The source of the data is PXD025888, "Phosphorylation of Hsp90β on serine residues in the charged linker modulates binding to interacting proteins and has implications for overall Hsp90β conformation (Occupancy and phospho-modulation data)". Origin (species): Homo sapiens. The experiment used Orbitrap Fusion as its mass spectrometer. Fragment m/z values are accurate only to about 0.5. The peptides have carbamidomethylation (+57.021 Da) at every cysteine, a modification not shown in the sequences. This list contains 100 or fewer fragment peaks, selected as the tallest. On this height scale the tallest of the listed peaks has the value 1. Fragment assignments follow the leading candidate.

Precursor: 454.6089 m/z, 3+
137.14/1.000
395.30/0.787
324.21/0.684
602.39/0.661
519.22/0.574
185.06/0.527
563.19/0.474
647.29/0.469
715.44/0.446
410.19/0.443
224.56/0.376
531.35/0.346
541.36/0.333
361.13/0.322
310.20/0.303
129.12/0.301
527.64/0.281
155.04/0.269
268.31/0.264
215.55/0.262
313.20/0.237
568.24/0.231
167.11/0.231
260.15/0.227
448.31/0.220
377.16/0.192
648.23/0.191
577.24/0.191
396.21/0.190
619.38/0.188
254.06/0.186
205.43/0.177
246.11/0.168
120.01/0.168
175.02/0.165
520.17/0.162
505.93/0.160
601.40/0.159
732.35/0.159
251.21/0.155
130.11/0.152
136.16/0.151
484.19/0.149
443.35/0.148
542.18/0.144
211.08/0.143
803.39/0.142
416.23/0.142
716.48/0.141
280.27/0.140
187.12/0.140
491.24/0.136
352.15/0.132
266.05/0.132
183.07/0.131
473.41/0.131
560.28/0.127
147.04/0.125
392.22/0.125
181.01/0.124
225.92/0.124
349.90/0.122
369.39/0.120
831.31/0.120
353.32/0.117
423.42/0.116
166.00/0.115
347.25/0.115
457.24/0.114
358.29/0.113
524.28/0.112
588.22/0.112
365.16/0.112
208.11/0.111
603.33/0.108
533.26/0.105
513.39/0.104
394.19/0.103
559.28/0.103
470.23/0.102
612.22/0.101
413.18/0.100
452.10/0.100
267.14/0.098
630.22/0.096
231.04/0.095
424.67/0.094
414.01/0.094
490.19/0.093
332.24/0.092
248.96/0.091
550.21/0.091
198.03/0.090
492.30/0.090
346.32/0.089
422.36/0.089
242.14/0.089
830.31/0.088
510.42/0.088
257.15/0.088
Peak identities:
y1: 185.06
y3: 395.30
y4: 531.35
y5: 602.39
y6: 715.44
y6++: 358.29
y7++: 422.36
b3: 361.13
b4++: 224.56
b5: 519.22
b6: 647.29
b6++: 324.21
b8++: 416.23
y1-H2O: 167.11
y3 13C: 396.21
b5 13C: 520.17
y5 13C: 603.33
b6 13C: 648.23
y6 13C: 716.48
Top candidate: R[+10.0083]GHSAQIAK[+8.0142]PIR[+10.0083]
Probability: 0.99
Runners-up: none
Formula: C39[13C]18H100N12[15N]10O15 | Monoisotopic mass: 1360.8046 Da | Mass error: +0.2 ppm | Intensity explained: 33% | Cleavages seen: 8 of 11 | Protein: Kinesin-1 heavy chain (KIF5B, P33176) | Organism: Homo sapiens | Measured neutral mass: 1360.805 Da